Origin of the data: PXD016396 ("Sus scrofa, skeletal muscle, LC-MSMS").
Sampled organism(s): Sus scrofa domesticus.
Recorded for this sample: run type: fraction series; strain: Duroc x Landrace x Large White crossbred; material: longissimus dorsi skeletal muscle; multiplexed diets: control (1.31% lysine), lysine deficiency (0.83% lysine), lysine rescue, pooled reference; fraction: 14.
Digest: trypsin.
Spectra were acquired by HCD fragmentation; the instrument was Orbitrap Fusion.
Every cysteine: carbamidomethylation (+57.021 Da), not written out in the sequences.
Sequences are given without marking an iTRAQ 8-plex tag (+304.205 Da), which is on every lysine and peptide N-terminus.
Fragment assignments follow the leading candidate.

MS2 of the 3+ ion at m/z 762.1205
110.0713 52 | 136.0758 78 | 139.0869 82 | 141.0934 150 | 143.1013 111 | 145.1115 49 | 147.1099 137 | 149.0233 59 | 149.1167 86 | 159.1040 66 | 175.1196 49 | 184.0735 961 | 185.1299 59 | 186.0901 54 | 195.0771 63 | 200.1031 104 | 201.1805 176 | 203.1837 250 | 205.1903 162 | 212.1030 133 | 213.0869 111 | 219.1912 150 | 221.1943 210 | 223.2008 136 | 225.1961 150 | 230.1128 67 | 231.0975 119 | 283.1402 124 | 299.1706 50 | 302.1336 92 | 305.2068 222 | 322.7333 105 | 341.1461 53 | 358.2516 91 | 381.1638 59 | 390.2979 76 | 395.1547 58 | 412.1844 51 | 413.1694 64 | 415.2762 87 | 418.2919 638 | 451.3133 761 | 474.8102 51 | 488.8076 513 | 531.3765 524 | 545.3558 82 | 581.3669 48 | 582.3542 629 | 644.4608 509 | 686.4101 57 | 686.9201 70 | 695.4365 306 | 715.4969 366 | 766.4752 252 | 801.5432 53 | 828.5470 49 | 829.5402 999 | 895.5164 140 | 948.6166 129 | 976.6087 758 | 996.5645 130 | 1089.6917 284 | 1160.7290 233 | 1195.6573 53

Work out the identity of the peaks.
451.3133: y1+; 582.3542: y2+; 695.4365: y3+; 766.4752: y4+; 895.5164: y5+; 996.5645: y6+; 1195.6573: y8+; 418.2919: b1+; 531.3765: b2+; 644.4608: b3+; 715.4969: b4+; 829.5402: b5+; 976.6087: b6+; 1089.6917: b7+; 1160.7290: b8+; 390.2979: a1+; 801.5432: a5+; 948.6166: a6+; 200.1031: int(AQ); 212.1030: int(QT-H2O); 213.0869: int(TE-H2O); 230.1128: int(QT); 231.0975: int(TE); 299.1706: int(LAN); 302.1336: int(TEA)

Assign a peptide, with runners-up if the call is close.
{"ILLANFLAQTEALMK": "99%"}

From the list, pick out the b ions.
b1, b2, b3, b4, b5, b6, b7 and b8.